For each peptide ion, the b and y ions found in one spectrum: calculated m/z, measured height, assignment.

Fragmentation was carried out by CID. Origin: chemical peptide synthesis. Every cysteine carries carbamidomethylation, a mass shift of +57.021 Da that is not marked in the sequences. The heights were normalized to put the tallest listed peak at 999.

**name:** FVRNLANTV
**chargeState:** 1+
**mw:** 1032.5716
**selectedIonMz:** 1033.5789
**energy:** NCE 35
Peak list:
333.177  20 y3
403.245  629 b3
404.214  60 y4
517.288  539 b4
630.372  240 b5
631.341  90 y6
701.409  330 b6
787.442  569 y7
815.452  889 b7
886.510  200 y8
916.500  999 b8

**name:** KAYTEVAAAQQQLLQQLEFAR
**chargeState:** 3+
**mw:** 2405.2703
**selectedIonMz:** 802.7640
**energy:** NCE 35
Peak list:
246.156  70 y2
393.224  490 y3
446.238  40 y7(2+)
453.240  30 b9(2+)
464.250  10 b4
502.780  10 y8(2+)
517.269  20 b10(2+)
522.267  549 y4
559.322  30 y9(2+)
581.299  50 b11(2+)
593.293  50 b5
623.351  40 y10(2+)
635.351  250 y5
645.328  150 b12(2+)
687.380  80 y11(2+)
692.361  140 b6
701.870  150 b13(2+)
751.410  100 y12(2+)
758.412  190 b14(2+)
763.410  360 y6
786.928  90 y13(2+)
822.441  120 b15(2+)
834.436  150 b8
857.965  60 y15(2+)
886.471  250 b16(2+)
891.468  430 y7
905.473  130 b9
907.500  60 y16(2+)
943.013  619 b17(2+)
972.021  70 y17(2+)
1004.552  310 y8
1007.534  999 b18(2+)
1022.545  20 y18(2+)
1033.531  90 b10
1081.068  440 b19(2+)
1104.076  20 y19(2+)
1116.587  589 b20(2+)
1117.636  470 y9
1139.595  10 y20(2+)
1161.590  40 b11
1245.695  60 y10
1289.648  30 b12
1373.754  20 y11
1402.733  30 b13
1515.817  30 b14

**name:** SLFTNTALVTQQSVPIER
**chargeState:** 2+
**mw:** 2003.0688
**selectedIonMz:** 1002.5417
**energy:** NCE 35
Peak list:
514.298  999 y4
613.367  110 y5
700.399  130 y6
735.367  20 b7
828.457  120 y7
848.451  20 b8
902.484  20 y16(2+)
947.520  100 b9
956.516  70 y8
1048.567  20 b10
1057.564  380 y9
1156.632  150 y10
1176.626  30 b11
1269.716  100 y11
1304.684  70 b12
1340.753  40 y12
1391.717  60 b13
1441.801  20 y13
1490.785  290 b14
1700.922  10 b16
1829.964  10 b17

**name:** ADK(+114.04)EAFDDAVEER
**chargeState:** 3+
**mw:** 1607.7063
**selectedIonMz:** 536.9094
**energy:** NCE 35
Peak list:
175.119  70 y1
187.071  50 b2
217.106  20 y3(2+)
266.640  110 y4(2+)
302.158  60 y5(2+)
304.162  320 y2
315.148  30 b5(2+)
359.672  80 y6(2+)
388.682  160 b6(2+)
417.185  80 y7(2+)
429.209  130 b3
433.204  999 y3
446.196  220 b7(2+)
490.720  170 y8(2+)
503.709  450 b8(2+)
526.238  150 y9(2+)
532.273  190 y4
558.252  100 b4
588.762  270 b10(2+)
590.759  80 y10(2+)
603.310  170 y5
629.289  180 b5
653.283  130 b11(2+)
711.828  140 y11(2+)
717.805  110 b12(2+)
718.337  200 y6
769.342  40 y12(2+)
776.357  190 b6
833.364  90 y7
891.384  70 b7
980.432  10 y8
1006.411  50 b8
1077.448  90 b9

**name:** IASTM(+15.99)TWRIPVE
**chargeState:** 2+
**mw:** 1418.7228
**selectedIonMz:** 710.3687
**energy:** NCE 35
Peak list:
247.129  10 y2
344.182  400 y3
457.266  180 y4
482.239  40 b8(2+)
520.244  20 b5
524.268  10 y8(2+)
538.781  60 b9(2+)
574.792  20 y9(2+)
587.308  90 b10(2+)
613.367  190 y5
618.308  60 y10(2+)
621.291  20 b6
636.842  450 b11(2+)
653.827  10 y11(2+)
799.446  80 y6
807.371  30 b7
900.494  90 y7
963.472  300 b8
1047.529  50 y8
1076.556  999 b9
1148.577  20 y9
1235.609  30 y10
1272.677  10 b11

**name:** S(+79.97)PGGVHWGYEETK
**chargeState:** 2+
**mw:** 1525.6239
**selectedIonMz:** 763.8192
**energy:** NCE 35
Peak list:
248.160  40 y2
377.203  30 y3
429.668  10 b8(2+)
506.246  10 y4
525.238  30 y8(2+)
574.772  30 y9(2+)
575.721  110 b10(2+)
603.283  210 y10(2+)
615.229  50 b6
631.794  969 y11(2+)
669.309  40 y5
680.320  999 y12(2+)
690.766  20 b12(2+)
726.330  80 y6
801.308  20 b7
912.410  120 y7
1021.393  10 b9
1049.469  130 y8
1148.537  20 y9
1205.559  30 y10
1279.478  40 b11
1380.526  20 b12

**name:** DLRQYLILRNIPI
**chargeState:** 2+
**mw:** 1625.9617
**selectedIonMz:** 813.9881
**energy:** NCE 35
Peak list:
586.351  30 b9(2+)
643.372  40 b10(2+)
699.933  110 y11(2+)
725.467  10 y6
748.441  20 b12(2+)
756.475  999 y12(2+)
902.509  20 b7
1114.698  10 y9
1242.757  30 y10

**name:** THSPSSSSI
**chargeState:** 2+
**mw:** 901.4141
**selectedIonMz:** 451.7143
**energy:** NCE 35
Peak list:
132.102  121 y1
219.134  666 y2
239.114  91 b2
306.166  303 y3
326.146  121 b3
342.651  30 b7(2+)
386.167  666 b8(2+)
393.198  121 y4
423.199  121 b4
510.231  182 b5
577.283  151 y6
597.263  424 b6
664.315  91 y7
684.295  787 b7
771.327  999 b8

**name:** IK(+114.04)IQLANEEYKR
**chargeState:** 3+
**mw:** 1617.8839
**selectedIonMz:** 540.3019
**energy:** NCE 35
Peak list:
175.119  40 y1
233.642  20 y3(2+)
235.160  20 b3(2+)
298.164  20 y4(2+)
299.190  20 b4(2+)
303.214  20 y2
355.732  30 b5(2+)
356.229  110 b2
362.685  20 y5(2+)
391.250  40 b6(2+)
419.706  60 y6(2+)
448.272  20 b7(2+)
455.225  150 y7(2+)
466.277  90 y3
469.313  70 b3
511.767  210 y8(2+)
512.793  100 b8(2+)
575.796  80 y9(2+)
577.314  40 b9(2+)
595.320  100 y4
597.372  80 b4
632.338  999 y10(2+)
710.456  110 b5
722.893  30 b11(2+)
724.362  120 y5
753.407  200 y11(2+)
781.493  60 b6
838.405  140 y6
895.536  20 b7
909.442  50 y7
1022.527  30 y8

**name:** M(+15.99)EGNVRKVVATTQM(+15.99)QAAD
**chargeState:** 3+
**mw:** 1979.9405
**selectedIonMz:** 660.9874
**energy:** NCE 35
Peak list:
205.082  46 y2
515.279  116 b9(2+)
551.213  93 y5
601.322  93 b11(2+)
639.822  46 y12(2+)
715.875  116 b13(2+)
780.319  46 y7
789.392  163 b14(2+)
853.422  418 b15(2+)
881.367  46 y8
888.940  999 b16(2+)
924.459  232 b17(2+)
952.404  23 y9

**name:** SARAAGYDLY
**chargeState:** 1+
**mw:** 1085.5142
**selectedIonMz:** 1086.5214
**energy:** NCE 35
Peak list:
677.337  10 b7
792.363  999 b8
905.448  70 b9
928.452  20 y8

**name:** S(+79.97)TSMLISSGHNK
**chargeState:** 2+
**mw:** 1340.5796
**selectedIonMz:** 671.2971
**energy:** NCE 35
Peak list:
261.156  130 y2
269.053  60 b2
356.085  40 b3
398.215  30 y3
455.236  120 y4
487.126  70 b4
493.758  60 y9(2+)
537.274  450 y10(2+)
541.223  20 b10(2+)
542.268  180 y5
587.798  380 y11(2+)
598.244  60 b11(2+)
600.210  789 b5
629.300  999 y6
713.294  20 b6
742.384  509 y7
855.468  380 y8
986.509  150 y9
1073.541  20 y10
1081.438  80 b10
1195.481  20 b11

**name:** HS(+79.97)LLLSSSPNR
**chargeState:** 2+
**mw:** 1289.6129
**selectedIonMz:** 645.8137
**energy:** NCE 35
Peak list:
280.643  10 y5(2+)
289.162  40 y2
305.065  200 b2
322.662  10 b5(2+)
324.159  20 y6(2+)
380.701  10 y7(2+)
386.215  400 y3
409.694  30 b7(2+)
418.149  100 b3
437.243  30 y8(2+)
453.210  20 b8(2+)
473.247  330 y4
493.785  60 y9(2+)
501.736  70 b9(2+)
531.233  909 b4
560.279  649 y5
577.284  10 y10(2+)
731.349  160 b6
760.395  999 y7
818.381  40 b7
873.479  589 y8
905.413  110 b8
986.563  559 y9
1116.509  110 b10
1153.561  200 y10